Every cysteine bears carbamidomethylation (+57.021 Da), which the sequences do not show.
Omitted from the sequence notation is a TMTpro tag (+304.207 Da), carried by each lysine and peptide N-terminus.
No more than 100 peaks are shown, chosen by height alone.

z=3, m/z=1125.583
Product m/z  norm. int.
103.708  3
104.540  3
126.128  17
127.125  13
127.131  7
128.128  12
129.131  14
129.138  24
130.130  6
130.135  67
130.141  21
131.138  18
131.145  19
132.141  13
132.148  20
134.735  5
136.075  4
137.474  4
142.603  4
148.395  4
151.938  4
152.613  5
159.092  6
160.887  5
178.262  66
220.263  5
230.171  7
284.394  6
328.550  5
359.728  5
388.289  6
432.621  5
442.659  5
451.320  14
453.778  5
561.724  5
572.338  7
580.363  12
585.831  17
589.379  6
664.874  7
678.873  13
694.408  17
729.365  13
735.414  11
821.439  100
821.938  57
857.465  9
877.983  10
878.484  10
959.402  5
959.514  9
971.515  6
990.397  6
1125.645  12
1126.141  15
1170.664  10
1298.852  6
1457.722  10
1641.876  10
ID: QRPGQGLEWIGDIYPGSGSTNYNEK (0.99)
Mods: only the fixed ones
Molecular formula: C137[13C]14H230N36[15N]4O47
Bonds covered: 12 of 24
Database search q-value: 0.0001
Peak annotations:
126.128	reporter
127.125	reporter
127.131	reporter
128.128	reporter
129.131	reporter
129.138	reporter
130.130	reporter
130.135	reporter
130.141	reporter
131.138	reporter
131.145	reporter
132.141	reporter
132.148	reporter
136.075	imm. Y
159.092	imm. W
451.320	y1+
580.363	y2+
585.831	b8++
589.379	b2+
678.873	b9++
694.408	y3+
729.365	y11++
735.414	b10++
821.439	b12++
821.938	b12++ isotope
857.465	y4+
877.983	b13++
878.484	b13++ isotope
959.514	b14++
971.515	y5+
1170.664	b8+
1457.722	y11+
1641.876	b12+

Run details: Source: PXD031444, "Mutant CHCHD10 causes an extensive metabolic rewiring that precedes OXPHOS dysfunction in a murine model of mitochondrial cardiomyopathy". Organism: Mus musculus. Sample details: material: heart. Peptides were produced with trypsin as the protease. The instrument in this experiment was Orbitrap Fusion Lumos; ions were fragmented by HCD.